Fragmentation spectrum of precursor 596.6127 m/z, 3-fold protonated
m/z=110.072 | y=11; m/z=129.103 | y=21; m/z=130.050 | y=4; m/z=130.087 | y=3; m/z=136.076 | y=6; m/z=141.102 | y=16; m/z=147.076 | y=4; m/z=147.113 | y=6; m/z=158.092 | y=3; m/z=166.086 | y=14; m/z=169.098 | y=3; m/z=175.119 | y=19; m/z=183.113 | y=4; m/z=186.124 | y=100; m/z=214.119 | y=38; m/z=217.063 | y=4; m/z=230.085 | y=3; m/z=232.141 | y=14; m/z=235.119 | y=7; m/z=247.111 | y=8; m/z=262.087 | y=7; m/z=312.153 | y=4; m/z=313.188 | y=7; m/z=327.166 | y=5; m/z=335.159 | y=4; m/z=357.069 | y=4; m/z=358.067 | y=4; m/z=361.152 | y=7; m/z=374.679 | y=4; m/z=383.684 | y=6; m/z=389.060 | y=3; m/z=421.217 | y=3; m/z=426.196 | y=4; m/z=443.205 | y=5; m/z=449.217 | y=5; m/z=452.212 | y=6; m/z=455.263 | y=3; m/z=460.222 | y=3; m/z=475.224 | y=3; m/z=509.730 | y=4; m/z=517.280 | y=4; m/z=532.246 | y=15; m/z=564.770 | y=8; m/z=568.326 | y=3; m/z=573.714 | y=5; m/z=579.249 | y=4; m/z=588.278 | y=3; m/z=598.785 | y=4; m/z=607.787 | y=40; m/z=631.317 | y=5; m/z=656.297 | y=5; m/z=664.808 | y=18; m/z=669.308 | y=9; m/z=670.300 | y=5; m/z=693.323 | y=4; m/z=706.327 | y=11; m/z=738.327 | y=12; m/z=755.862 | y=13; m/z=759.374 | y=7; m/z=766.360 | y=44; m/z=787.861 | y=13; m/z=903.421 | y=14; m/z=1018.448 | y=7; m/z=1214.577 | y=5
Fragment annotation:
ion	m/z
y1 +R	175.12
y2 +G	232.14
y5 +GGE	475.22
y6 +G	532.25
y7 +H	669.31
y7++	335.16
y8 +P	766.36
y8++	383.68
y9 +H	903.42
y9++	452.21
y10 +D	1018.45
y10++	509.73
y12 +PV	1214.58
y12++	607.79
y13++ +N	664.81
y14++ +M(+15.99)	738.33
y15++ +V	787.86
b2 +(+57.02)-GV	214.12
b3 +V	313.19
b4 +M(+15.99)	460.22
y1-NH3	158.09
y8-H2O++	374.68
y9-H2O++	443.21
y12-H2O++	598.79
y13-NH3++	656.30
y14-CH4SO++	706.33
y15-CH4SO++	755.86
a2	186.12
internal-HP	235.12
internal-VM(+15.99)	247.11
internal-M(+15.99)N	262.09
internal-PVD	312.15
internal-VM(+15.99)N	361.15
internal-NPVD	426.20
internal-PVDH	449.22
Imm-H	110.07
Match: (+57.02)-GVVM(+15.99)NPVDHPHGGGEGR
P(correct): 70%
Measured neutral mass: 1786.816 Da

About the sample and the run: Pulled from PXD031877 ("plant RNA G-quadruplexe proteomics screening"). The sample was obtained from Arabidopsis thaliana. Sample details: material: 7-day-old seedling lysate. Digest: trypsin. MS instrument: Q Exactive HF-X.